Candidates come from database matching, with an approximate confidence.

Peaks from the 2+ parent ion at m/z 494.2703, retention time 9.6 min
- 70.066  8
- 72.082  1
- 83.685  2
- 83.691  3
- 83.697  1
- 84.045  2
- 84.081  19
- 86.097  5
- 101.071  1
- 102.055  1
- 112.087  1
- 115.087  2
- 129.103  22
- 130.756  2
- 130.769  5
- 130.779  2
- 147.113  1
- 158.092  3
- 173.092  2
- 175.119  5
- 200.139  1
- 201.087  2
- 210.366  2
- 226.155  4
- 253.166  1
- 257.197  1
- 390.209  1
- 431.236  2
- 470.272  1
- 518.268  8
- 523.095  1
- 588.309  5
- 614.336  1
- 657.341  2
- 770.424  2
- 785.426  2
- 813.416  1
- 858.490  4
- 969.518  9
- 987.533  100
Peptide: EALRSGQAR
Chance of being right: 99%
Modified residues: none
Chemical formula: C39H70N16O14
Theoretical neutral mass: 986.5257 Da
Precursor error: +0.3 ppm
Share of listed intensity explained: 61%
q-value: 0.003
From protein: OCIA domain-containing protein 1 (OCIAD1, Q9NX40)
Residues: 112-120
Protein's organism: Homo sapiens
Precursor neutral mass: 986.526 Da
Assignments:
- 70.066  8 unassigned
- 72.082  1 unassigned
- 83.685  2 unassigned
- 83.691  3 unassigned
- 83.697  1 unassigned
- 84.045  2 immonium E-H2O
- 84.081  19 unassigned
- 86.097  5 immonium L/I
- 101.071  1 immonium Q
- 102.055  1 a(1)
- 112.087  1 immonium R-NH3
- 115.087  2 unassigned
- 129.103  22 unassigned
- 130.756  2 unassigned
- 130.769  5 unassigned
- 130.779  2 unassigned
- 147.113  1 unassigned
- 158.092  3 y(1)-NH3
- 173.092  2 a(2)
- 175.119  5 y(1)
- 200.139  1 unassigned
- 201.087  2 b(2)
- 210.366  2 unassigned
- 226.155  4 unassigned
- 253.166  1 unassigned
- 257.197  1 unassigned
- 390.209  1 unassigned
- 431.236  2 y(4)
- 470.272  1 b(4)
- 518.268  8 y(5)
- 523.095  1 unassigned
- 588.309  5 unassigned
- 614.336  1 unassigned
- 657.341  2 y(6)-NH3
- 770.424  2 y(7)-NH3
- 785.426  2 a(8)
- 813.416  1 b(8)
- 858.490  4 y(8)
- 969.518  9 unassigned
- 987.533  100 p

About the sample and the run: The sample under study is from Homo sapiens. Experimental condition: material: leukemic blasts; clinical group: acute myeloid leukemia; extract: MHC class I peptides. Protease treatment was omitted before the peptides were measured. The mass spectrometer used for acquisition was Q Exactive HF.